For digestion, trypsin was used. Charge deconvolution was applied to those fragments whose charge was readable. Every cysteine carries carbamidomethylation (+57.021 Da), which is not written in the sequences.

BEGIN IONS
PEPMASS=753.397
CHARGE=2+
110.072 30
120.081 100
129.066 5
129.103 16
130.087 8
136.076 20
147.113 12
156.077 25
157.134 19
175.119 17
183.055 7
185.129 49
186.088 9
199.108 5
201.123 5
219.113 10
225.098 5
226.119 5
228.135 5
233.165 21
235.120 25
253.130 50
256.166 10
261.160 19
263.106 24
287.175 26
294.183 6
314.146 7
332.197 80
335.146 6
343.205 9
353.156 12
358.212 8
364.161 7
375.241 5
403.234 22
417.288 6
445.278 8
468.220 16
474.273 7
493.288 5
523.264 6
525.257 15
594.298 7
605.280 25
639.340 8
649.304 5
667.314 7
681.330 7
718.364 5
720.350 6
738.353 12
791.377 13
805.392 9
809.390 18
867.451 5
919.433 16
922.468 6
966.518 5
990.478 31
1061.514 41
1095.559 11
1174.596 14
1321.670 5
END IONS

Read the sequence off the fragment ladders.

Neutral precursor mass: 1504.779 Da, from m/z 753.397 at charge 2+.

y series, C-terminal residue first, counted from water plus a proton (19.018):
y1 156.077: +137.059 = H
y2 253.130: +97.053 = P
y4 468.220: +215.090 = a gap that fits N + T, or Q + S (order open)
y5 605.280: +137.060 = H
y6 718.364: +113.084 = L/I
y7 805.392: +87.028 = S
y8 919.433: +114.041 = N
y9 990.478: +71.045 = A
y10 1061.514: +71.036 = A
y11 1174.596: +113.082 = L/I
y12 1321.670: +147.074 = F
From the final y ion to the full peptide (MH+): 184.12 = a gap that fits A + L/I (order open)

Series: b; read from: N-terminus; start: a proton (1.007):
b2 185.129: +184.122 = a gap that fits A + L/I (order open)
b3 332.197: +147.068 = F
b4 445.278: +113.081 = L/I

Partial sequence: [184.122]FLAANSLH[215.090]PH. L stands for leucine or isoleucine, which have the same mass.

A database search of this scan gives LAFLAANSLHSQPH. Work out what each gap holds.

LA weighs 184.121, for the gap of 184.122.
SQ weighs 215.091, for the gap of 215.090.
The whole peptide comes to 1504.779 Da, against 1504.779 measured.

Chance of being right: 99%
Assigned peaks: {"immonium F": 120.08, "b3": 332.20, "y2": 253.13, "b2": 185.13, "y10": 1061.51, "y9": 990.48, "immonium H": 110.07, "y2-H2O": 235.12, "y1": 156.08, "y5": 605.28, "int(AFLA)": 403.23, "int(FL-CO)": 233.17, "a2": 157.13, "int(FL)": 261.16, "y4": 468.22, "y8": 919.43, "y11": 1174.60, "int(HSQ)": 353.16, "int(LAA)": 256.17, "int(AF)": 219.11, "y7": 805.39, "int(AN)": 186.09, "b4": 445.28, "y3-NH3": 364.16, "int(HSQ-H2O)": 335.15, "a4": 417.29, "y6": 718.36, "int(HS)": 225.10, "int(QP)": 226.12, "int(SL)": 201.12, "y12": 1321.67}